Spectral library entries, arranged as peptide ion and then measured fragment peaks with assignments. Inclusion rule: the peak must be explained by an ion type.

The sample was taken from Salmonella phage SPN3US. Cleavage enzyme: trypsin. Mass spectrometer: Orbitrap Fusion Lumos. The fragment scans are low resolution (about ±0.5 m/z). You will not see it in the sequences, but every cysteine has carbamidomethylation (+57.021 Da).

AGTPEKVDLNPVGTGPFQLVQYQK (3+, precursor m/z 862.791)
120.20|20% "F immonium"
129.18|51% "b2 or y1-H2O"
136.06|18% "Y immonium"
147.16|41% "y1"
230.16|19% "b3"
299.23|17% "a4"
327.18|22% "b4"
438.31|36% "y3"
513.33|23% "b10 2+"
549.33|19% "y4-NH3"
561.78|16% "b11 2+"
566.29|46% "y4"
576.08|23% "y9 2+"
665.38|52% "y5"
683.46|33% "y12 2+ or b7"
778.48|31% "y6"
798.54|25% "b8"
893.59|16% "b9-H2O"
906.56|20% "y7"
911.48|18% "b9"
1025.52|100% "b10"
1026.56|18% "b10 13C"
1150.59|38% "y9"
1207.70|18% "y10"
1365.73|30% "y12"
Estimated probability: 0.99